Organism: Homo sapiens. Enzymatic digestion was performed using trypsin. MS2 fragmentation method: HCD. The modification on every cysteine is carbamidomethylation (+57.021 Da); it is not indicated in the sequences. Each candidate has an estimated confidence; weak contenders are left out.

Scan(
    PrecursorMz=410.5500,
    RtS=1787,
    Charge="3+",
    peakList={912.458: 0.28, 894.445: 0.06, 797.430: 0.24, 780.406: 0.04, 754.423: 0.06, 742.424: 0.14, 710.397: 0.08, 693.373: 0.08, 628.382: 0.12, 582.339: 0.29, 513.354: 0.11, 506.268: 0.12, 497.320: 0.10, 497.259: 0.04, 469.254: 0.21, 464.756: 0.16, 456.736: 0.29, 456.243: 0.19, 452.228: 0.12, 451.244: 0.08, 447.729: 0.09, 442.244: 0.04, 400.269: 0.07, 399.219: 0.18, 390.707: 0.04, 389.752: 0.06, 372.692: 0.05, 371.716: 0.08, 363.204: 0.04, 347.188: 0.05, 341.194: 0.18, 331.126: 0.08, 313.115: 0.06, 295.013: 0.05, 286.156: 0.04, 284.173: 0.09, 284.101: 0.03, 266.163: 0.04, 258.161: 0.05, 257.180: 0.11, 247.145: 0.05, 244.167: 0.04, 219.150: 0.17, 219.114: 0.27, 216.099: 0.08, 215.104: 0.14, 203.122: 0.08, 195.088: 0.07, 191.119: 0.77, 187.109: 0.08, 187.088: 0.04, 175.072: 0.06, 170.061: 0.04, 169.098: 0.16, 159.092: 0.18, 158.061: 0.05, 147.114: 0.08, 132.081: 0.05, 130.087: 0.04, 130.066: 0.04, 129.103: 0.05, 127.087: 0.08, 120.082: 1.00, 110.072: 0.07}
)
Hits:
#1 AFVN[Deamidated]SQIQGHK [confident, 99%]
Mods: deamidation on N4 | Monoisotopic mass: 1228.6200 Da | Error: +6.6 ppm | Share of listed intensity explained: 71% | Bond coverage: 9 of 10 | From protein: Sorting nexin-8 (SNX8, Q9Y5X2) | Organism: Homo sapiens
Annotation: 110.072 imm(H), 120.082 imm(F), 129.103 y1-H2O, 130.087 y1-NH3, 147.114 y1, 187.109 internal-VN[Deamidated]-CO, 191.119 a2, 195.088 internal-GH, 215.104 internal-VN[Deamidated], 216.099 internal-SQ, 219.114 b2, 219.150 internal-FV-CO, 247.145 internal-FV, 266.163 y2-H2O, 284.173 y2, 313.115 internal-N[Deamidated]SQ-H2O, 331.126 internal-N[Deamidated]SQ, 341.194 y3, 347.188 y6-NH3 2+, 390.707 y7-NH3 2+, 399.219 y7 2+, 447.729 y8-H2O 2+, 451.244 y4-H2O, 452.228 y4-NH3, 456.736 y8 2+, 469.254 y4, 497.259 y9-H2O 2+, 506.268 y9 2+, 582.339 y5, 693.373 y6-NH3, 710.397 y6, 780.406 y7-NH3, 797.430 y7, 894.445 y8-H2O, 912.458 y8